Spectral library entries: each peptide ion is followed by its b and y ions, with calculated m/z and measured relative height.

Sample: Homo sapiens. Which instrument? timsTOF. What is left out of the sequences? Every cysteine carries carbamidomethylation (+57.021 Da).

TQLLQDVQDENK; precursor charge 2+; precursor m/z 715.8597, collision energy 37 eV
230.114  358 (b2) | 261.156  255 (y2) | 343.198  653 (b3) | 390.198  402 (y3) | 456.282  351 (b4) | 505.225  1000 (y4) | 584.340  159 (b5) | 633.284  790 (y5)
699.367  192 (b6) | 732.352  358 (y6) | 798.436  281 (b7) | 847.379  284 (y7) | 975.438  664 (y8) | 1041.521  103 (b9) | 1088.522  358 (y9) | 1201.606  262 (y10)

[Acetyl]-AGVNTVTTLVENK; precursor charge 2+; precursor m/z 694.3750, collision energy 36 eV
261.156  880 (y2) | 390.198  1000 (y3) | 485.235  567 (b5) | 489.267  333 (y4) | 584.304  760 (b6) | 602.351  147 (y5) | 685.352  520 (b7) | 703.398  733 (y6)
786.399  520 (b8) | 804.446  867 (y7) | 903.515  133 (y8) | 1004.562  553 (y9)

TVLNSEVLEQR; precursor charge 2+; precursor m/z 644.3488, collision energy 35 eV
201.123  553 (b2) | 303.178  459 (y2) | 432.220  1000 (y3) | 515.282  421 (b5) | 545.304  321 (y4) | 644.325  57 (b6) | 644.373  604 (y5) | 743.393  157 (b7)
773.415  736 (y6) | 860.447  572 (y7) | 974.490  1000 (y8) | 1087.574  189 (y9)

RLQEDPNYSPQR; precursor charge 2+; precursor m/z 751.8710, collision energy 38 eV
527.294  625 (b4) | 642.321  639 (b5) | 853.416  333 (b7) | 861.421  1000 (y7) | 1016.480  625 (b8) | 1103.512  389 (b9) | 1328.623  458 (b11)

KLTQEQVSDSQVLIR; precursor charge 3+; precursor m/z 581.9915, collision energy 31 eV
314.711  622 (y5²⁺) | 364.701  523 (b6²⁺) | 401.287  744 (y3) | 459.256  326 (y8²⁺) | 471.293  465 (b4) | 500.355  570 (y4) | 600.335  407 (b5) | 622.810  1000 (b11²⁺)
628.414  587 (y5) | 637.341  331 (y11²⁺) | 672.344  768 (b12²⁺) | 715.446  570 (y6) | 728.394  890 (b6) | 827.462  604 (b7) | 830.473  326 (y7) | 914.494  140 (b8)
917.505  273 (y8) | 1016.573  337 (y9) | 1029.521  285 (b9)

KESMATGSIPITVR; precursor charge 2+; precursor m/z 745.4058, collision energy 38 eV
345.177  727 (b3) | 375.235  414 (y3) | 476.217  578 (b4) | 488.319  633 (y4) | 547.254  398 (b5) | 585.372  984 (y5) | 648.302  359 (b6) | 698.456  86 (y6)
705.324  500 (b7) | 785.488  398 (y7) | 842.509  641 (y8) | 905.440  859 (b9) | 943.557  1000 (y9) | 1014.594  656 (y10) | 1216.624  78 (b12) | 1232.667  414 (y12)

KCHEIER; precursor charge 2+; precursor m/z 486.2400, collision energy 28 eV
289.133  752 (b2) | 417.246  1000 (y3) | 426.192  560 (b3) | 546.288  734 (y4) | 555.234  358 (b4) | 683.347  605 (y5) | 843.378  486 (y6)

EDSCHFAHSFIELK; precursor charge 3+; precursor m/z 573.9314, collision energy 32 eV
260.197  557 (y2) | 389.239  460 (y3) | 437.245  492 (y7²⁺) | 492.685  613 (b8²⁺) | 502.324  863 (y4) | 536.201  314 (b9²⁺) | 629.198  444 (b5) | 649.392  460 (y5)
666.277  597 (b11²⁺) | 736.424  557 (y6) | 738.359  1000 (y12²⁺) | 776.267  621 (b6) | 795.872  734 (y13²⁺) | 847.304  524 (b7) | 944.520  516 (y8) | 984.363  847 (b8)
1218.463  653 (b10)

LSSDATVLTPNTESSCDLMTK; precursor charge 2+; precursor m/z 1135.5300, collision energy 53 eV
575.267  1000 (b6) | 674.336  694 (b7) | 787.420  875 (b8) | 888.467  750 (b9) | 941.407  667 (y8) | 1070.449  889 (y9) | 1382.593  125 (y12) | 1596.724  722 (y14)